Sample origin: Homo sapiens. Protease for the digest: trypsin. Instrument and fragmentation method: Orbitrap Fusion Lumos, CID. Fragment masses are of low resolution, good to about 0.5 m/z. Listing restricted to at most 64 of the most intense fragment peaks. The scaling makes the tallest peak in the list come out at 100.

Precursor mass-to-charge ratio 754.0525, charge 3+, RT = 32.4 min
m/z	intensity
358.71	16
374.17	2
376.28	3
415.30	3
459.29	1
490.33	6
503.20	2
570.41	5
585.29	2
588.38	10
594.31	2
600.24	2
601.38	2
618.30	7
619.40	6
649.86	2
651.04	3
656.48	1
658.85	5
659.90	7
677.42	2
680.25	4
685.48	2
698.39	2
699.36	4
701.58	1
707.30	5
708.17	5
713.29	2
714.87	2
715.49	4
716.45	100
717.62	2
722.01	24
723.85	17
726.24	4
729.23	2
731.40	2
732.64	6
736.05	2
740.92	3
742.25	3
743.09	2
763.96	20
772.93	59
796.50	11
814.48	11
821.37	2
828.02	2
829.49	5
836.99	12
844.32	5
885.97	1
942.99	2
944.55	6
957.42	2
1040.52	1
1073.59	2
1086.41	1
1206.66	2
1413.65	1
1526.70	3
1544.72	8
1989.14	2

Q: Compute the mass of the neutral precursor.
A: First m/z − 1.00728, then × 3: 2259.136 Da.

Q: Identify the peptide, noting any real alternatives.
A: ETK[+229.1629]PEPM[+15.9949]EEDLPENK[+229.1629] 99%

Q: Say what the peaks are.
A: 358.71 [y4^2]; 376.28 [y1]; 415.30 [y5^2]; 490.33 [y2]; 570.41 [b3-H2O]; 585.29 [b8-H2O^2]; 588.38 [b3]; 594.31 [b8^2]; 649.86 [b9-H2O^2]; 658.85 [b9^2]; 685.48 [b4]; 698.39 [y4-H2O]; 699.36 [y4-NH3]; 707.30 [b10-H2O^2]; 714.87 [y10-H2O^2]; 716.45 [y4]; 717.62 [y4 isotope]; 723.85 [y10^2]; 763.96 [b11-H2O^2]; 772.93 [b11^2]; 796.50 [b5-H2O]; 814.48 [b5]; 821.37 [b12^2]; 829.49 [y5]; 836.99 [y12^2]; 942.99 [b14^2]; 944.55 [y6]; 1073.59 [y7]; 1526.70 [b11-H2O]; 1544.72 [b11]

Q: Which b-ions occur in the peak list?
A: b3, b4, b5, b8, b9, b11, b12 and b14.

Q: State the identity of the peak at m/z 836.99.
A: The ion y12^2 gives the peak at m/z 836.99; it corresponds to the last 12 residues (PEPMEEDLPENK), charge 2+.

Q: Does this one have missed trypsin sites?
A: No.